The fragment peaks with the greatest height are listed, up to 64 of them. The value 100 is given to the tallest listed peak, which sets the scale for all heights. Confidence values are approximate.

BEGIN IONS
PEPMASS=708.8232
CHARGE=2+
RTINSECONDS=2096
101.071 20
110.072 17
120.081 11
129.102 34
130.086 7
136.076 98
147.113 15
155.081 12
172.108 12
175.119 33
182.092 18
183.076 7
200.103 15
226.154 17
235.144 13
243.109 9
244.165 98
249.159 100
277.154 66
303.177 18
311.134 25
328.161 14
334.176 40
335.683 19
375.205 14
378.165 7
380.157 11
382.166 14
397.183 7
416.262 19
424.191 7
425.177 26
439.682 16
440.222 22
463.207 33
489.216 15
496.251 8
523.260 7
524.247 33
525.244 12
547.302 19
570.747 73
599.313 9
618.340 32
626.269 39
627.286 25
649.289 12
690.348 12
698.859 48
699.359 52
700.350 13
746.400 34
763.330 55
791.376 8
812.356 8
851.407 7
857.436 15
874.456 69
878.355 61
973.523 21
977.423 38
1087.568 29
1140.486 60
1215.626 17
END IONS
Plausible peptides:
1) YIYVDHYGAC[Carbamidomethyl]R (99%)
Formula: C64H89N17O18S
Calculated monoisotopic mass: 1415.6292 Da
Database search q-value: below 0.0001
Precursor neutral mass: 1415.632 Da
Stretches of unproven order: G8-C10
Ion assignments:
  110.072 immonium H
  136.076 immonium Y
  175.119 y1
  249.159 a2
  277.154 b2
  378.165 internal YVD
  382.166 y6^2
  439.682 y7^2
  440.222 b3
  463.207 y4
  489.216 y8^2
  570.747 y9^2
  626.269 y5
  627.286 y10^2
  763.330 y6
  791.376 b6
  878.355 y7
  977.423 y8
  1140.486 y9

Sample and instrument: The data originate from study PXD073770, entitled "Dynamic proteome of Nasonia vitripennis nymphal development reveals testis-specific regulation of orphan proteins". The biological material was derived from Nasonia vitripennis. The sample was digested using trypsin. Mass spectrometer used: Q Exactive HF.